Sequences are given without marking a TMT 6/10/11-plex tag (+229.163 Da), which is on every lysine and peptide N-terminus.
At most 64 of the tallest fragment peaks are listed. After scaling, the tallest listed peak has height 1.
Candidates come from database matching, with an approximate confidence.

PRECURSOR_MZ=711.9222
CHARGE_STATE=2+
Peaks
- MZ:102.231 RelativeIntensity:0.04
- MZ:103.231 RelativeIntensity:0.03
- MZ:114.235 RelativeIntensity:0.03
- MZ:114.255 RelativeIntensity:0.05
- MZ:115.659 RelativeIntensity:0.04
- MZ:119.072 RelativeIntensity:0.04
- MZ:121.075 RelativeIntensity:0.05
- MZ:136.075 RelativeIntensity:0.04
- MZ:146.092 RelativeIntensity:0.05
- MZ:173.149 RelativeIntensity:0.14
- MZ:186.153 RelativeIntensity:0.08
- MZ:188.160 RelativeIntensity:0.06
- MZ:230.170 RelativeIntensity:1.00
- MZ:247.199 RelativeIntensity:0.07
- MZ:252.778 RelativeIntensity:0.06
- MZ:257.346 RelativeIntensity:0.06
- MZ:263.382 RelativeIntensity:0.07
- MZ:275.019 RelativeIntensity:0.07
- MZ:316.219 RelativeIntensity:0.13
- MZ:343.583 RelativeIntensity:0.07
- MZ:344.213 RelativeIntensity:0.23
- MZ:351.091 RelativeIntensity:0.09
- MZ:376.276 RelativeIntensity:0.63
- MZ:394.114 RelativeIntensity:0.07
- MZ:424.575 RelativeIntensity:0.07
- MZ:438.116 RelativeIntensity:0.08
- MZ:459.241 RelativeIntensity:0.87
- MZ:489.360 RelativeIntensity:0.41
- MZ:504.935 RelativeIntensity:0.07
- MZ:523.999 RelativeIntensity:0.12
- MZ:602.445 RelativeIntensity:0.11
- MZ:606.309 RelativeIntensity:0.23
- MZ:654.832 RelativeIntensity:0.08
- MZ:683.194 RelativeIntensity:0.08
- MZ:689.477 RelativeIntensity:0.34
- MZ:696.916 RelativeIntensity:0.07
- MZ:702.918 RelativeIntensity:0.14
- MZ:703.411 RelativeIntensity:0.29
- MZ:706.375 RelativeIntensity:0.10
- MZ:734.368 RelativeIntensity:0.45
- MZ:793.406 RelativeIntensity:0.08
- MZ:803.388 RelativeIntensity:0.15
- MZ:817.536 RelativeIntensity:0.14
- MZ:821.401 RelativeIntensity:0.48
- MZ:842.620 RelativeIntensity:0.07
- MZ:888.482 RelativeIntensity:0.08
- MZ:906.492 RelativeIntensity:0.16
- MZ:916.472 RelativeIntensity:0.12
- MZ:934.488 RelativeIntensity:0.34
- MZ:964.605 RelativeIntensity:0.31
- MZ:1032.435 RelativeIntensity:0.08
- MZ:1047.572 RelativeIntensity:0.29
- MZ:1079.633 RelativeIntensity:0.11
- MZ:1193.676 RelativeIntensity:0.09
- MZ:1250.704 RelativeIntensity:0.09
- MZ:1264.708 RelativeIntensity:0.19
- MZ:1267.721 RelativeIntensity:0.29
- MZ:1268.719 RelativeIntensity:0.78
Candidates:
1. NDFQSLLK (prob. 0.99)
Theoretical neutral mass: 1421.8284 Da
Error: +1.0 ppm
Intensity explained: 67%
Bond coverage: 7 of 7
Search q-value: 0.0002
Residues the ladder does not order: none
Fragment assignments: 230.17 is intact tag; 316.22 is a1; 344.21 is b1; 376.28 is y1; 459.24 is b2; 489.36 is y2; 602.45 is y3; 606.31 is b3; 689.48 is y4; 702.92 is p-18^2; 703.41 is p-17^2; 706.38 is a4; 734.37 is b4; 793.41 is a5; 803.39 is b5-18; 817.54 is y5; 821.40 is b5; 906.49 is a6; 916.47 is b6-18; 934.49 is b6; 964.61 is y6; 1047.57 is b7; 1079.63 is y7

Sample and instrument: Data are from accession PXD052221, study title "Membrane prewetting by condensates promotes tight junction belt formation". Sample source (organism): Canis lupus familiaris. Sample conditions: strain: MDCK-II. Peptides were generated by digestion with trypsin. For these measurements the instrument was Orbitrap Fusion Lumos.